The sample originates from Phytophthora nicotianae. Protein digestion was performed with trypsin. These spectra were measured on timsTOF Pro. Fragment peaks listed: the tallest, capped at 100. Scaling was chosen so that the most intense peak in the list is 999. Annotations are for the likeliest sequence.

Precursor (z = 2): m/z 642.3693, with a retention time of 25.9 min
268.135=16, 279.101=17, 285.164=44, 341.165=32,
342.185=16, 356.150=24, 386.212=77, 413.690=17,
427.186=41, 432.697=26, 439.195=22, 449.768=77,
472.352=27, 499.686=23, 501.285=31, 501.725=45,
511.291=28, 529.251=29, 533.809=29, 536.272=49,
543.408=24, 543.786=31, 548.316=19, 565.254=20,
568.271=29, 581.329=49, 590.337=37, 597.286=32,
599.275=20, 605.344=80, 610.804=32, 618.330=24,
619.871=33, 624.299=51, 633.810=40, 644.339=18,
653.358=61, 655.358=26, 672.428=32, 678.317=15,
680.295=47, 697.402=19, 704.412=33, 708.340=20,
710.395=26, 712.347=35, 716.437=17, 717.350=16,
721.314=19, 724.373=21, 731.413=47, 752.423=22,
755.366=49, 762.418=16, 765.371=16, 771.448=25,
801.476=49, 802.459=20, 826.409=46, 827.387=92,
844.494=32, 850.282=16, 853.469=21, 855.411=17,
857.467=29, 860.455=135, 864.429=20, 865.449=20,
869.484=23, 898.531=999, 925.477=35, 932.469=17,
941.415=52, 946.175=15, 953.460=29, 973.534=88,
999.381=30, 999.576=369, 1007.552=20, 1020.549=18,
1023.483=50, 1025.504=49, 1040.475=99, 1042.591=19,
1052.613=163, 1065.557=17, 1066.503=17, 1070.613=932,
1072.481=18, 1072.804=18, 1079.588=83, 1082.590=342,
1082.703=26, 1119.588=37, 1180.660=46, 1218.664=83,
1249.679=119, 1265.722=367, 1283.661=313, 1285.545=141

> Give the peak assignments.
898.531 is y8+ | 1070.613 is y10+ | 999.576 is y9+ | 1052.613 is y10-H2O+ | 449.768 is y8++ | 653.358 is int. PEEAIL | 801.476 is y7+ | 427.186 is int. PEEA | 672.428 is y6+ | 472.352 is y4+ | 356.150 is int. PEE | 1020.549 is b10-H2O+

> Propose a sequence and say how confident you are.
NVATPEEAILVK (prob. 99%)